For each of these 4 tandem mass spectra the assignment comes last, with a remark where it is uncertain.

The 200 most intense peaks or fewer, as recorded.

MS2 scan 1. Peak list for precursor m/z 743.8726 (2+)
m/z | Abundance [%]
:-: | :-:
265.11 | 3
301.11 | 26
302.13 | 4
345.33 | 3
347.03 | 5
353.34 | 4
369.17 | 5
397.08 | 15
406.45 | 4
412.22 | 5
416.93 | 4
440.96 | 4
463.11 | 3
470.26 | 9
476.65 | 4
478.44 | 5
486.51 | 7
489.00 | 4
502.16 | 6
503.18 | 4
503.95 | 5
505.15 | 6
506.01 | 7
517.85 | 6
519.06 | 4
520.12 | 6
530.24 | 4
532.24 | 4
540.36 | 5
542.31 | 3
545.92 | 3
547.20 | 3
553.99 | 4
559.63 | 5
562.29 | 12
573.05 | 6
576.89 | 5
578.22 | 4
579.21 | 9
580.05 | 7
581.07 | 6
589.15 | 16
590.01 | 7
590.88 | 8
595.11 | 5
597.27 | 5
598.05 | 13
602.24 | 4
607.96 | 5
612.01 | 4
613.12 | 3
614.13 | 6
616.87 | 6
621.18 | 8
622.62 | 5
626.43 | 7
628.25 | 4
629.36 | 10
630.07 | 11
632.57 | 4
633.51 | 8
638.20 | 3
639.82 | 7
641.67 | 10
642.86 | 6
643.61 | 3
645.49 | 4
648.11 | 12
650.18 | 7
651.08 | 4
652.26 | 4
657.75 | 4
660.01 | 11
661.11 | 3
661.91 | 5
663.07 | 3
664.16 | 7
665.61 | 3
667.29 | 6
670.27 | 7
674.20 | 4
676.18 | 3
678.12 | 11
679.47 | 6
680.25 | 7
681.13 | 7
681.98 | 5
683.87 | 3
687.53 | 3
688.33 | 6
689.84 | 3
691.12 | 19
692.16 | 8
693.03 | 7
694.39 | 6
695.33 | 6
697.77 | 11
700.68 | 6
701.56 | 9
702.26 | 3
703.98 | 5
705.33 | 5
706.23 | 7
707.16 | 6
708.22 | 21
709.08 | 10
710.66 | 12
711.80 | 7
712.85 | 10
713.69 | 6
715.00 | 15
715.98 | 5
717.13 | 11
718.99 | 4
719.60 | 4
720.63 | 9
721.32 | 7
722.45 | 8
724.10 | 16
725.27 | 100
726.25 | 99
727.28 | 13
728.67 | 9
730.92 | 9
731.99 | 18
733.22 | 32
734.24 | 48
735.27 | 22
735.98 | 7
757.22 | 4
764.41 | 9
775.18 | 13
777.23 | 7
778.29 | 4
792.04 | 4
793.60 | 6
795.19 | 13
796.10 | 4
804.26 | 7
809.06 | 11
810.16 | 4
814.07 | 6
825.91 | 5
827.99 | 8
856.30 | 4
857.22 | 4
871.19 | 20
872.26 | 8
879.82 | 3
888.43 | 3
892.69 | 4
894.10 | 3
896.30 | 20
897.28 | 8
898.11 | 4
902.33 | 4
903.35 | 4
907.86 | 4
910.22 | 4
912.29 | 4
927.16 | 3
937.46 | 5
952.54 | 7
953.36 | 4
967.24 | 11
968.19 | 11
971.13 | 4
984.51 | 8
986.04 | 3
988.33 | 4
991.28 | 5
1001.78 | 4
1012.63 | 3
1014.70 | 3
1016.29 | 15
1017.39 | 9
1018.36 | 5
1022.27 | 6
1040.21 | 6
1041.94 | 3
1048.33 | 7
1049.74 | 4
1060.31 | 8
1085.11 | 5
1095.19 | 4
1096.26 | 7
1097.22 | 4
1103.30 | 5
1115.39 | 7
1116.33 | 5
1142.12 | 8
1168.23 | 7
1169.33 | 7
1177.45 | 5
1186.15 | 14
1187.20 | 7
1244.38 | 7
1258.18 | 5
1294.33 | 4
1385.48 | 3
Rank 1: not identified

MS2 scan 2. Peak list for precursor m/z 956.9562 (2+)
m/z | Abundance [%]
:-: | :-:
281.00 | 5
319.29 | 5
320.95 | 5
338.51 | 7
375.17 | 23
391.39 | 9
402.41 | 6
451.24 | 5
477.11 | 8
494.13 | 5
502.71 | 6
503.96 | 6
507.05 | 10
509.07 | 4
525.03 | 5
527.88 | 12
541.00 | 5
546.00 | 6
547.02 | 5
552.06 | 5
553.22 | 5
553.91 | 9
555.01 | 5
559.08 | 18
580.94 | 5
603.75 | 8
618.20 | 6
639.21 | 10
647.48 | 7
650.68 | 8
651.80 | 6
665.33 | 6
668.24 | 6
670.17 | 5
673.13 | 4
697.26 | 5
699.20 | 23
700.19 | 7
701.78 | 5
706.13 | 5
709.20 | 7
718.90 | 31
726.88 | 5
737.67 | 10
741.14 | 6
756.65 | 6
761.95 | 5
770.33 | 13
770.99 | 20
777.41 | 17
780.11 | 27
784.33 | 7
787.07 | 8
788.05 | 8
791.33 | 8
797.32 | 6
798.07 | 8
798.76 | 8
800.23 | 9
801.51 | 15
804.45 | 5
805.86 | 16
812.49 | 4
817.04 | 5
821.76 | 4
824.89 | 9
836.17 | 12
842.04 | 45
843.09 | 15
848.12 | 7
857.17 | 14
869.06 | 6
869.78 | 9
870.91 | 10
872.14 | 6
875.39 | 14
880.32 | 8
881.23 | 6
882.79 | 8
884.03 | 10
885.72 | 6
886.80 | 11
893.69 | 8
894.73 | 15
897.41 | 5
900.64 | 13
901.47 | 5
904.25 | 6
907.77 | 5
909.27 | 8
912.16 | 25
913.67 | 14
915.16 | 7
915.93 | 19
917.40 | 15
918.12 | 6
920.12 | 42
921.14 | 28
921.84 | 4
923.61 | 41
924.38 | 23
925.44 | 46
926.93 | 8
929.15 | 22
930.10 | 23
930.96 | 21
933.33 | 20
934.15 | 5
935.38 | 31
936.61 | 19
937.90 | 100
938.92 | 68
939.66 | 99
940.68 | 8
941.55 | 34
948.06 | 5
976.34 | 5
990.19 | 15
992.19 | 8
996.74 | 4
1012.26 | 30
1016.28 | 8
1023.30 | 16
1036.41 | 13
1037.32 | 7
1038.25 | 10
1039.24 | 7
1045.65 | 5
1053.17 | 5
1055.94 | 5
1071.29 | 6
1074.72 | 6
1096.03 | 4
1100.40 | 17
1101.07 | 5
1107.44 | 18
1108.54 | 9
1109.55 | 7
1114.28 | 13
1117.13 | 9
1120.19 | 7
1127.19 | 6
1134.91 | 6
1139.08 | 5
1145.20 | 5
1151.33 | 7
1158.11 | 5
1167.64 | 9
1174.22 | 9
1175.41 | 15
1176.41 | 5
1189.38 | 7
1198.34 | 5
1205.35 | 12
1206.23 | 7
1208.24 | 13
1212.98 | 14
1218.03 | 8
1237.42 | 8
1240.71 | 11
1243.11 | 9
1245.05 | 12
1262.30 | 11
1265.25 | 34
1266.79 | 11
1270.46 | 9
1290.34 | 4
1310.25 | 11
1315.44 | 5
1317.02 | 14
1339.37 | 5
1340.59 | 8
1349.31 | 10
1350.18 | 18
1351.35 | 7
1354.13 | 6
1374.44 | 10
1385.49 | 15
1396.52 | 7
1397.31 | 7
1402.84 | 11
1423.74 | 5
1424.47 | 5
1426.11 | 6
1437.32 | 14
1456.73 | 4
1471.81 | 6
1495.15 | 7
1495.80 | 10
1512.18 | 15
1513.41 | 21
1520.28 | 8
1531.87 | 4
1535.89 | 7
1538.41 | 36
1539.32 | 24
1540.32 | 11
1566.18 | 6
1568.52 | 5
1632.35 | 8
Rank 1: ISTVYSSYHSGQLDPMK
ID confidence: very likely
Annotation:
375.17 → y3
788.05 → y7
875.39 → y8
1012.26 → y9
1038.25 → b9
1039.24 → b9 M+1
1175.41 → y10
1176.41 → y10 M+1
1262.30 → y11
1310.25 → b12
1349.31 → y12
1538.41 → b14
1539.32 → b14 M+1

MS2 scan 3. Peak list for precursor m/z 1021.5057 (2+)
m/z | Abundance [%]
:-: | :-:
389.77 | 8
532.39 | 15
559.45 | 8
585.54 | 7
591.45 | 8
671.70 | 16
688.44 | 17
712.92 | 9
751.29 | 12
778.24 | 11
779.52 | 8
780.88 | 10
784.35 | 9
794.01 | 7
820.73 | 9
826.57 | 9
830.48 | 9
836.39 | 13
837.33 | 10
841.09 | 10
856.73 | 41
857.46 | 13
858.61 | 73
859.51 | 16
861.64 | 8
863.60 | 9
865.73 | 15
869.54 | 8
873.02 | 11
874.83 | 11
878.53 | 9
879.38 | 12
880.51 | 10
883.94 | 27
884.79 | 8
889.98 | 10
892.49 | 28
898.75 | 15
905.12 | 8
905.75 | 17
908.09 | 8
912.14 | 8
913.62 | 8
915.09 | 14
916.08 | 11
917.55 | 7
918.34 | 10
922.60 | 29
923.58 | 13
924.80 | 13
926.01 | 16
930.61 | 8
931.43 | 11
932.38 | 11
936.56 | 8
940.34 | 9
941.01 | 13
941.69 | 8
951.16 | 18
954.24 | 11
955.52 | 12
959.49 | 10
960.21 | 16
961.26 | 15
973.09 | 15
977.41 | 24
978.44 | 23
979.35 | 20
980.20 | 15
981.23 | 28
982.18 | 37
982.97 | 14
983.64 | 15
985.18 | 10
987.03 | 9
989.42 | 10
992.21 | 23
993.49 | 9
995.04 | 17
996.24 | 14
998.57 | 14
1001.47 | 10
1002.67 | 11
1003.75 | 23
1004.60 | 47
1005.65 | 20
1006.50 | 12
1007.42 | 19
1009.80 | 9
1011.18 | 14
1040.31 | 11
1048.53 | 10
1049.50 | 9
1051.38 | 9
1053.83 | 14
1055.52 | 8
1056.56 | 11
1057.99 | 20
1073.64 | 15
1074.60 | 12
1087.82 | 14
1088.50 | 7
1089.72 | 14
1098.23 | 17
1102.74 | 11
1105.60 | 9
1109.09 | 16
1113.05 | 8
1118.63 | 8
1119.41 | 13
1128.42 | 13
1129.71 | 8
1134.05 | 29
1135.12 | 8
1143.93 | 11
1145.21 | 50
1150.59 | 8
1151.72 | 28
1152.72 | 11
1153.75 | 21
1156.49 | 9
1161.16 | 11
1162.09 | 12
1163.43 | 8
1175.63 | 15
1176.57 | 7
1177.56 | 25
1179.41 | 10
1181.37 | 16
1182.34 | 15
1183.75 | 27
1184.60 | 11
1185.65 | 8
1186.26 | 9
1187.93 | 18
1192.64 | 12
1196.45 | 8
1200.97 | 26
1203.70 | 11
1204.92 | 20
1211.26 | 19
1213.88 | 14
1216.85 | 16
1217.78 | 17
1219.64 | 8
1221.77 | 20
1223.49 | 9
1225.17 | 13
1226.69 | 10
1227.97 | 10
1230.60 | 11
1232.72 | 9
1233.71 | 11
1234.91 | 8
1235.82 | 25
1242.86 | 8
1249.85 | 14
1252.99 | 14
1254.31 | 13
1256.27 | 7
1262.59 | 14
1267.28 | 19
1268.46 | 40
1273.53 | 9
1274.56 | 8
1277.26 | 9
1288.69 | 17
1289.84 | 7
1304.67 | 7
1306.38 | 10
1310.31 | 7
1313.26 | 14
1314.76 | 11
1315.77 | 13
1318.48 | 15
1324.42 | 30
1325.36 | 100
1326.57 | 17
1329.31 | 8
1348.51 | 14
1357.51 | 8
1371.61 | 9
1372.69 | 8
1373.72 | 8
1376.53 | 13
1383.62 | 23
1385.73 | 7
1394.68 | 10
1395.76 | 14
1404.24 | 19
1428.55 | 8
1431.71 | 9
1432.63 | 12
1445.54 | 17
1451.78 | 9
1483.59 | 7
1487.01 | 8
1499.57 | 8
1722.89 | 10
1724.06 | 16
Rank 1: RETASLHDKIDELEEEK
ID confidence: long shot
Runners-up: FYGFGSMVAC[Carbamidomethyl]FRYVPIK [long shot]
More than one peptide fits the precursor and some of the fragments.
Annotation, assuming the first:
1004.60 → y8
1005.65 → y8 M+1
1151.72 → b10
1152.72 → b10 M+1
1395.76 → b12

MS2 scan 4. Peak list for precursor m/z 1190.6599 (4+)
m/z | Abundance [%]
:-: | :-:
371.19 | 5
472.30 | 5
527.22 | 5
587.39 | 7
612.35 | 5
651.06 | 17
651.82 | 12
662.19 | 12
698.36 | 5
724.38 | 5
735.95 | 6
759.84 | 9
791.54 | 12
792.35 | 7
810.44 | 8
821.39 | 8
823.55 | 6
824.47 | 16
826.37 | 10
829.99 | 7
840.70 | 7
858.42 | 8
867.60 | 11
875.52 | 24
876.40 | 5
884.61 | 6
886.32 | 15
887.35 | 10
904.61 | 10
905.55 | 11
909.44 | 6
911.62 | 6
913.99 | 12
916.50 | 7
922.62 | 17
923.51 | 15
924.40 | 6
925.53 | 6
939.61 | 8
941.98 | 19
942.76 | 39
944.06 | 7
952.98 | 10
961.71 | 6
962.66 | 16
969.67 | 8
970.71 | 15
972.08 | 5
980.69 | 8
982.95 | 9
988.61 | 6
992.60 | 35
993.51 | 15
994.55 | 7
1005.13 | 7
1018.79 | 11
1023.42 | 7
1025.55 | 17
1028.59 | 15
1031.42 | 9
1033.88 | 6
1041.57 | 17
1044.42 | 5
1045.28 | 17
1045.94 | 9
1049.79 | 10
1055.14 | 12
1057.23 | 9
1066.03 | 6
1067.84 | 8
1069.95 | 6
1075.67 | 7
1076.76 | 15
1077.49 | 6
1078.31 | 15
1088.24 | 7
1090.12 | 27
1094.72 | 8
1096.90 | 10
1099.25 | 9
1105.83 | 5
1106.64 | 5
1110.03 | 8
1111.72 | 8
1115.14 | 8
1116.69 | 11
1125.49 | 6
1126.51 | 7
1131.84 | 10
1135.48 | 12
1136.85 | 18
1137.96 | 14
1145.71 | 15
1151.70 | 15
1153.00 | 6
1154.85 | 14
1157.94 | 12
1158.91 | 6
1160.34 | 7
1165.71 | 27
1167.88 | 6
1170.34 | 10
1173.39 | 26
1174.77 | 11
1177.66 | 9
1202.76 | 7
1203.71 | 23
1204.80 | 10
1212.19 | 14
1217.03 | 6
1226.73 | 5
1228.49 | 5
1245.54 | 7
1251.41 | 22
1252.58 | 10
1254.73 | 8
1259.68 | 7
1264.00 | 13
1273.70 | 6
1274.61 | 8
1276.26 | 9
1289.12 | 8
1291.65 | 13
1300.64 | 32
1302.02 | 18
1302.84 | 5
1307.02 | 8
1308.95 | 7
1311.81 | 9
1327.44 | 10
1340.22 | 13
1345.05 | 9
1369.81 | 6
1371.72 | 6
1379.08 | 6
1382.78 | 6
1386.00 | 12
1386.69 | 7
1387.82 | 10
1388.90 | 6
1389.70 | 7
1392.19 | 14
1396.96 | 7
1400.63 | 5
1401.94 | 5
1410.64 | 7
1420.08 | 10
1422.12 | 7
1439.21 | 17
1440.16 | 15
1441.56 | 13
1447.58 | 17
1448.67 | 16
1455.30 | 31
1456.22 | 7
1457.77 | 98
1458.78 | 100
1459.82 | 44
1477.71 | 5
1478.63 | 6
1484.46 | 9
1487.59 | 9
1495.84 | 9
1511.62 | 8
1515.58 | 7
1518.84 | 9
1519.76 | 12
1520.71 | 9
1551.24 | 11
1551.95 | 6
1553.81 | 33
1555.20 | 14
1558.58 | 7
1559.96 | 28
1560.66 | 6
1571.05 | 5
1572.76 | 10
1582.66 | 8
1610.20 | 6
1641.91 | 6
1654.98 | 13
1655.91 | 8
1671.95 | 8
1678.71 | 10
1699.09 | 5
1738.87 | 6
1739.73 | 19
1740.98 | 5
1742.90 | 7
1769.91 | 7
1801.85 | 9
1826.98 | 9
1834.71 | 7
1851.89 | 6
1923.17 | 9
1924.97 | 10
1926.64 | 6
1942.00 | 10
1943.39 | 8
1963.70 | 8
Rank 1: unassigned

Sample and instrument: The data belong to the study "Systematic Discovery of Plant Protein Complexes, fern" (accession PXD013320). The sample analysed here came from Ceratopteris richardii. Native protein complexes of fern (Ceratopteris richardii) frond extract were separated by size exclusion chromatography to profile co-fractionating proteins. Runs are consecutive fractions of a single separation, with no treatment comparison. Frozen fronds powdered, extracted in Tris/NaCl/NP40 buffer, fractionated by SEC (BioSep SEC-s4000), SP3 bead digestion with trypsin, C18 desalting, Orbitrap Fusion data-dependent CID, 75 min gradient. For digestion, trypsin was used. The peptides were measured on Orbitrap Fusion. Low-resolution MS/MS; allow 0.5 m/z on fragment masses.